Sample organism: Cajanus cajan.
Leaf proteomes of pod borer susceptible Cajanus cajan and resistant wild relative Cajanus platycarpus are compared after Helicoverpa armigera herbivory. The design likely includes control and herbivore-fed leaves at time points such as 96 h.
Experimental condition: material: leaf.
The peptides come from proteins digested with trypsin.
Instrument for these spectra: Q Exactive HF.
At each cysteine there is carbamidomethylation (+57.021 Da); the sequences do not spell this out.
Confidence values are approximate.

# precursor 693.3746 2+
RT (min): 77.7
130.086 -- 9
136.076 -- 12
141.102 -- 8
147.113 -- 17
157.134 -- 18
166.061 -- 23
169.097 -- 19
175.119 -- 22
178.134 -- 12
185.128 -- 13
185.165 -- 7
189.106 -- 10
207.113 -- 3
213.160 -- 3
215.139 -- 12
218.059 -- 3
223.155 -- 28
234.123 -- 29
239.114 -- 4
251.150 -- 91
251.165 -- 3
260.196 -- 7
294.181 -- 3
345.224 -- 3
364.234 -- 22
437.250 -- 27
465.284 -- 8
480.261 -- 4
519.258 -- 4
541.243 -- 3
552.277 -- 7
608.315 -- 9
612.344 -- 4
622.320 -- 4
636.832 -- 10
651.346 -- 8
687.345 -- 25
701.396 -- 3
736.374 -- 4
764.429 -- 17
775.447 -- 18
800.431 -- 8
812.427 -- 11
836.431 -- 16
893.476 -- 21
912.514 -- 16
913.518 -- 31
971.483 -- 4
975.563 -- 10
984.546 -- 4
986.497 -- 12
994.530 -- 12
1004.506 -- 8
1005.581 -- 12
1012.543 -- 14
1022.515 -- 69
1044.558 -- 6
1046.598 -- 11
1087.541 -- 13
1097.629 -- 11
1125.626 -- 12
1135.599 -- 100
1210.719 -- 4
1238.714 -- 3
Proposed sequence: LHIEELVDVYR
Reliability: almost certain
Not ruled out: none
PTMs: none
Formula: C63H100N16O19
Monoisotopic mass: 1384.7351 Da
Protein: Protein kinase domain-containing protein (KK1_005003, A0A151TZG7)
Organism: Cajanus cajan
Precursor neutral mass: 1384.735 Da
Order not shown by the fragments: V9-Y10
Annotation: 175.119 is y1; 437.250 is y3; 552.277 is y4; 651.346 is y5; 764.429 is y6; 893.476 is y7; 1022.515 is y8; 1135.599 is y9; 636.832 is y10++; 251.150 is b2; 364.234 is b3; 622.320 is b5; 1004.506 is y8-H2O; 223.155 is a2; 185.165 is internal-LV-CO; 213.160 is internal-LV; 136.076 is immonium Y
Likely interfering peptide: AIITGELPAGWEK (2+, m/z 692.88): 147.113 is y1; 185.128 is b2; 519.258 is y4; 687.345 is y6; 800.431 is y7; 986.497 is y9; 1087.541 is y10